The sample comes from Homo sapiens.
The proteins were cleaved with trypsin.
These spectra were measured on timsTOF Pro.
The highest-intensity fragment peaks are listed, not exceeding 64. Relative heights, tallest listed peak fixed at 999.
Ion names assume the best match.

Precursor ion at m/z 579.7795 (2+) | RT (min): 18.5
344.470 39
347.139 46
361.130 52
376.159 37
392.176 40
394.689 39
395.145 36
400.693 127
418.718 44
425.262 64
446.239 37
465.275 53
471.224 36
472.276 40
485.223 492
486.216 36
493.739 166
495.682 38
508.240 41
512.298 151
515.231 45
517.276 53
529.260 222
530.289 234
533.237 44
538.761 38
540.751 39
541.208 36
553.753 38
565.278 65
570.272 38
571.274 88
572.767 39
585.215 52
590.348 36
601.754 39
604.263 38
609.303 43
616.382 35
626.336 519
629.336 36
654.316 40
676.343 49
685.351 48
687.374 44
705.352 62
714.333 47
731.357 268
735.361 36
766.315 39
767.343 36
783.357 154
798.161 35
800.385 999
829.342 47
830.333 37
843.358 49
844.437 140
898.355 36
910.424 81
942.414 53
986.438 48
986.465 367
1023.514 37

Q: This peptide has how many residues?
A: 9 amino acid residues.

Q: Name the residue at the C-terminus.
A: Arginine (R).

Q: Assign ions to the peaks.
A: {"y3": 425.26, "y4": 512.30, "y5": 626.34, "y6": 800.39, "y6^2+": 400.69, "y7": 986.47, "y7^2+": 493.74, "y8^2+": 529.26, "y5-NH3": 609.30, "y6-NH3": 783.36, "y6-NH3^2+": 392.18, "y7-NH3^2+": 485.22, "precursor-NH3^2+": 571.27}

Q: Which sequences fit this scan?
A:
  TAWC[+71.0371]NSHLR (99%)

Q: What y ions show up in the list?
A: y3, y4, y5, y6, y7 and y8.

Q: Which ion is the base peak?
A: m/z 800.385 is due to y6, that is, the last 6 residues (CNSHLR), charge 1+.

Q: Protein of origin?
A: Alpha-actinin-1 (ACTN1, P12814), residues 38 to 46; it is shared, with other genes numbering 3.